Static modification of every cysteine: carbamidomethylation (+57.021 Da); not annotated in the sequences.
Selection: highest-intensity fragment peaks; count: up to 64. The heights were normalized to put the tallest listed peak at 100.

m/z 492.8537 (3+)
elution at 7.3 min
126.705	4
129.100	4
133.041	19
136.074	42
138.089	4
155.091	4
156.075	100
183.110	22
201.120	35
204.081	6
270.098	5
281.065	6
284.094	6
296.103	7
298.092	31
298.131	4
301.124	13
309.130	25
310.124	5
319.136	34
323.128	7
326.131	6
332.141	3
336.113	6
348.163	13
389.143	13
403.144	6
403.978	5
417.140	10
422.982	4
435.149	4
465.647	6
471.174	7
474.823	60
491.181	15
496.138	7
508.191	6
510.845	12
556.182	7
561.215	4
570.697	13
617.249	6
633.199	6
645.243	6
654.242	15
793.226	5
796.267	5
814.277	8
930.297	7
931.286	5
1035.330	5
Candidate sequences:
#1 EVHCHCYGDYH [0.99]
Modifications: only the fixed ones
Molecular formula: C62H81N19O20S2
Calculated monoisotopic mass: 1475.5347 Da
Precursor error: +3.1 ppm
Matched intensity: 59%
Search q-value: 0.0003
Residues the ladder does not order: E1-H3, C4-H5, G8-D9
Assignments: y1 156.075, y2 319.136, y4 491.181, y5 654.242, y6 814.277, y8(2+) 556.182, y2-18 301.124, y6-18 796.267, b3-18 348.163, b4-18 508.191, b5-18 645.243, b5-18(2+) 323.128, b6-18(2+) 403.144, b9-18(2+) 570.697, a2 201.120, int(HC-28) 270.098, int(HC) 298.092, int(YGD) 336.113, int(HCH) 435.149, imm(C(cam)) 133.041, imm(Y) 136.074

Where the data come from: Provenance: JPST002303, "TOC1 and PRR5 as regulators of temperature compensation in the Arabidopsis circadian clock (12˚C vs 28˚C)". Taxon: Arabidopsis thaliana. Protease used: trypsin. Recorded with HCD fragmentation (instrument: Orbitrap Exploris 480).